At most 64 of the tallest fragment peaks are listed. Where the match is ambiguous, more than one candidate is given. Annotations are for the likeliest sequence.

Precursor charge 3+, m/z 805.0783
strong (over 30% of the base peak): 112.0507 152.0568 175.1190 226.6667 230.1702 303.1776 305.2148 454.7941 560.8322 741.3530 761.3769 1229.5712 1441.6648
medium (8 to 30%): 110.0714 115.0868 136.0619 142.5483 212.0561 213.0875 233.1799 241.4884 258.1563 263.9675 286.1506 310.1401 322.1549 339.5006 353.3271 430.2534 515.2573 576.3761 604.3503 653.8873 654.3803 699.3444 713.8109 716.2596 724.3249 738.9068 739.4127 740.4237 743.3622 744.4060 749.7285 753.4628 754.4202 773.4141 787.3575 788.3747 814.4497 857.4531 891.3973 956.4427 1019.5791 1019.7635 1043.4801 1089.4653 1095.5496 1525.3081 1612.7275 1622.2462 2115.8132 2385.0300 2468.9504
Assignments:
y1 +R 175.1190
y2 +Q 303.1776
b3 2+ +(+304.21)-K(+304.21)GN 454.7941
b5 2+ +PD 560.8322
b6 2+ +S 604.3503
b7 2+ +V 653.8873
b9 2+ +SN 754.4202
y2-NH3 286.1506
y4-CH4SO 515.2573
y6-CH4SO 741.3530
y8-CH4SO 956.4427
y9-CH4SO 1043.4801
y9-H2O 1089.4653
y11-CH4SO 1229.5712
y13-CH4SO 1441.6648
y15-CH4SO 1612.7275
whole tag 305.2148
Candidate sequences:
- (+304.21)-K(+304.21)GNPDSVSNTPEM(+15.99)EQR - 90%
Modifications: a TMTpro tag on the N-terminus, a TMTpro tag on K1 and oxidation on M13
Theoretical neutral mass: 2412.2200 Da
Precursor mass error: -2.9 ppm
Share of listed intensity explained: 40%
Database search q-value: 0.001
From protein: Nuclear valosin-containing protein-like (NVL, O15381)
Position in protein: 129-144
Neutral mass: 2412.213 Da
Order taken from the database: K1-N3, P4-D5, S8-N9, T10-E14

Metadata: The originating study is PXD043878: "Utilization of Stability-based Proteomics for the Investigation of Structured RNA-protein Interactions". Sample origin: Homo sapiens. Conditions of this sample: strain: LNCaP; material: nuclear lysate. Protease used: trypsin. Precursors were fragmented using HCD; instrument: Orbitrap Exploris 480.